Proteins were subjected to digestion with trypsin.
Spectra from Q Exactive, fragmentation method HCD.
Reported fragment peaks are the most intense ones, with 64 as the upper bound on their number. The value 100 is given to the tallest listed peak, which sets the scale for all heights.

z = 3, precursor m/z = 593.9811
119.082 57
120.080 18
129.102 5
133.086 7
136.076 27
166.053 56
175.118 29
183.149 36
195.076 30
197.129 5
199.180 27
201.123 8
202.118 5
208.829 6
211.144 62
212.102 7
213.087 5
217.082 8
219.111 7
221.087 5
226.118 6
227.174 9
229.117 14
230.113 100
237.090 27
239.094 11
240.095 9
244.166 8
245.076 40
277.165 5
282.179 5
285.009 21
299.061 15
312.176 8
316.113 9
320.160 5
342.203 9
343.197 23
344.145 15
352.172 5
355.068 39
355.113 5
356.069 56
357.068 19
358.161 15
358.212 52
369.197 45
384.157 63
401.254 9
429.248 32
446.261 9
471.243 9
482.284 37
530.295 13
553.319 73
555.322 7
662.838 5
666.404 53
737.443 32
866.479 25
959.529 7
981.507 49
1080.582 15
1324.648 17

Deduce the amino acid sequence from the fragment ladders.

The precursor's neutral mass is 1778.921 Da, given m/z 593.9811 and charge 3+.

Reading the y ions from the C-terminus, with water plus a proton (19.018) as the start:
y1 175.118: +156.100 = R
y2 312.176: +137.058 = H
y3 369.197: +57.021 = G
y4 482.284: +113.087 = L/I
y5 553.319: +71.035 = A
y6 666.404: +113.085 = L/I
y7 737.443: +71.039 = A
y8 866.479: +129.036 = E
y9 981.507: +115.028 = D
y10 1080.582: +99.075 = V
y12 1324.648: +244.066 = tentatively D + E, order unknown
Intact peptide (MH+) less the final y ion: 455.28 = a gap that this step does not resolve

b ions, from the N-terminus, starting at a proton (1.007):
b2 230.113: +229.106 = tentatively Q + T, order unknown
b3 343.197: +113.084 = L/I

The complement of y 1324.648 lies 113.09 from b 343.197: L/I

Result: <229.106>LL<244.066>VDEALALGHR, incomplete where a mass is shown. I and L are not distinguished.

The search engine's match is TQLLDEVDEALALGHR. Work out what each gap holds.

TQ weighs 229.106, for the gap of 229.106.
DE weighs 244.070, for the gap of 244.066.
The peptide's calculated mass is 1778.916 Da.

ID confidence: 99%
Peak assignments: 175.12 [y1], 312.18 [y2], 369.20 [y3], 482.28 [y4], 553.32 [y5], 277.17 [y5++], 666.40 [y6], 737.44 [y7], 866.48 [y8], 981.51 [y9], 1080.58 [y10], 1324.65 [y12], 662.84 [y12++], 230.11 [b2], 343.20 [b3], 352.17 [y3-NH3], 212.10 [b2-H2O], 213.09 [b2-NH3], 202.12 [a2], 316.11 [DEA internal], 342.20 [LLD internal], 344.15 [DEV internal], 358.16 [LDE internal], 471.24 [LLDE internal]